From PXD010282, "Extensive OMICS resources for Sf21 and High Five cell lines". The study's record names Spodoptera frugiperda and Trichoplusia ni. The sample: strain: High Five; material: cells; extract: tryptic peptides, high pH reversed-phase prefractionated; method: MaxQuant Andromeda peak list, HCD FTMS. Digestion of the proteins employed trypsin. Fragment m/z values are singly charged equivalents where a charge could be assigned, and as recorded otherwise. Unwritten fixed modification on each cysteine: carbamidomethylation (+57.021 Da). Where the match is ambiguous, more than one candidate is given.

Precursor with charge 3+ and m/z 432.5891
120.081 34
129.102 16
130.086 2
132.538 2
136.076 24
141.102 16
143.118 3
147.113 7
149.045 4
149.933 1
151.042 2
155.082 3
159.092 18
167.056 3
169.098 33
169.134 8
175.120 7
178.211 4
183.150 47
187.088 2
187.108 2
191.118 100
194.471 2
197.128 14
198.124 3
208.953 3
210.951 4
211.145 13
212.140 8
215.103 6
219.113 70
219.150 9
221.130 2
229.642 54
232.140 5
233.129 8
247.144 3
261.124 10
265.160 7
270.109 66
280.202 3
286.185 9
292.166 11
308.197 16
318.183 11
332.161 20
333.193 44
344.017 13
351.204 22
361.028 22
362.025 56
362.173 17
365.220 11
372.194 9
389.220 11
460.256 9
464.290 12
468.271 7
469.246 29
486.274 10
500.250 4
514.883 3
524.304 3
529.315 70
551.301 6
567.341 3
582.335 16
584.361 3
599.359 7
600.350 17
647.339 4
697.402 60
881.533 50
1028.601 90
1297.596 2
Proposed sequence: YKPPLPAPVWK, almost certain, 99%
Theoretical neutral mass: 1294.7438 Da | Precursor mass error: +1.3 ppm | Backbone bonds with an ion: 8 of 10 | Taxon: Trichoplusia ni
Fragment matches:
529.315  y4
697.402  y6
333.193  y2
469.246  b4-NH3
136.076  Imm-Y
159.092  Imm-W
600.350  y5
308.197  int PPL
129.102  y1-H2O
582.335  b5-NH3
292.166  b2
365.220  int PAPV
389.220  b3
486.274  b4
372.194  b3-NH3
265.160  y4++
147.113  y1
599.359  b5
551.301  int PAPVW
130.086  y1-NH3